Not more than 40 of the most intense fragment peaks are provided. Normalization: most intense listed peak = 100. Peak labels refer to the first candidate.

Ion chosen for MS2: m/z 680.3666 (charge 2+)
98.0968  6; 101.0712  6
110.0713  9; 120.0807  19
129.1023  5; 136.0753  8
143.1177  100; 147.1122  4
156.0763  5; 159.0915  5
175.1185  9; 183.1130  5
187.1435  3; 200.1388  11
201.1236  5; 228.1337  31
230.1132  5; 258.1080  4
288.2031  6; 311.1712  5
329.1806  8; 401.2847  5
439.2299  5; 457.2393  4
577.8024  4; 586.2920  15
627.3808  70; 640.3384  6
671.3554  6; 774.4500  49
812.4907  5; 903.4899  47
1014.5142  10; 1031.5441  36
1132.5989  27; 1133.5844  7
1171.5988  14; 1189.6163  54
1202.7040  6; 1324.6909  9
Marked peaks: y1 +R at 175.1185, y2 +L at 288.2031, y3 +I at 401.2847, y5 +PE at 627.3808, y6 +F at 774.4500, y7 +E at 903.4899, y8 +Q at 1031.5441, y9 +T at 1132.5989, y10 +G at 1189.6163, b2 +[Carbamidomethyl]-LG at 228.1337, b3 +T at 329.1806, b4 +Q at 457.2393, y8-NH3 at 1014.5142, y10-H2O at 1171.5988, b3-H2O at 311.1712, b4-H2O at 439.2299, a1 at 143.1177, a2 at 200.1388, precursor-H2O^2+ at 671.3554, int. TQ at 230.1132, int. QE at 258.1080, imm Q at 101.0712, imm F at 120.0807
Leading candidate: [Carbamidomethyl]-LGTQEFPEILR
Probability: 0.85
Alternative assignments: none
Error: -0.6 ppm | Backbone bonds with an ion: 9 of 10 | Observed mass: 1358.719 Da

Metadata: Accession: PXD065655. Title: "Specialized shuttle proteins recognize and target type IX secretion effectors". Sample source (organism): Flavobacterium johnsoniae. Sample conditions: strain: CJ1827 (streptomycin-resistant derivative of ATCC 17061); material: cell lysate; medium: Casitone Yeast Extract (CYE); extract: anti-GFP co-immunoprecipitation after DSSO cross-linking. Enzymatic digestion was performed using trypsin. Instrument of acquisition: Q Exactive Plus. The peak lists were processed by MaxQuant, which moves fragments of known charge to their 1+ m/z.